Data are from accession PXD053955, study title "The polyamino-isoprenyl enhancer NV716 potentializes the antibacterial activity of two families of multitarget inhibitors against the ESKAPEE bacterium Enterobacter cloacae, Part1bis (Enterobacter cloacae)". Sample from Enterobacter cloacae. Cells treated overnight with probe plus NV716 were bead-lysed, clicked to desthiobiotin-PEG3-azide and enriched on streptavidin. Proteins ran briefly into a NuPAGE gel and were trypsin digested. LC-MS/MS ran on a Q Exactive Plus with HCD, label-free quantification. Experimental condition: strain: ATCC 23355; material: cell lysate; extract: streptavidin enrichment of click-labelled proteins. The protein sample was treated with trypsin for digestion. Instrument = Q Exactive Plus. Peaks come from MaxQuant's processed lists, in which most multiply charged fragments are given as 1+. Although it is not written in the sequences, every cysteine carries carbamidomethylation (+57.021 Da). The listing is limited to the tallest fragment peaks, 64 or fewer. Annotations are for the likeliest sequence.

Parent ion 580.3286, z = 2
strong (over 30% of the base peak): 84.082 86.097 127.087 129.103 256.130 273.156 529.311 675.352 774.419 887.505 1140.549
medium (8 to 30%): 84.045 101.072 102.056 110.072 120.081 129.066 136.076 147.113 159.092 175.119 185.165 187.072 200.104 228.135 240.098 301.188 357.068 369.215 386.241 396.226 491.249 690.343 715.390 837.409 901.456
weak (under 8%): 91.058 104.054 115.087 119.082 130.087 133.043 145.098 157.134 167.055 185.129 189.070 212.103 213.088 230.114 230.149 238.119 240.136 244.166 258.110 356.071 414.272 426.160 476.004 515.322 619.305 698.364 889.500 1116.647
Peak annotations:
ion	m/z
y1	147.113
y2	244.166
y3	301.188
y4	414.272
y5	515.322
y6	675.352
y7	774.419
y8	887.505
b2	273.156
b3	386.241
y1-18	129.103
y1-17	130.087
b2-17	256.130
b3-17	369.215
K-17 immonium	84.082
L/I immonium	86.097
C(cam) immonium	133.043
Match: TK[Carbamyl]IVCTIGPK (0.90)
PTMs: carbamylation on K2 | Monoisotopic mass: 1158.6431 Da | Mass error: -0.4 ppm | Matched intensity: 47% | Backbone bonds with an ion: 8 of 9 | Precursor neutral mass: 1158.643 Da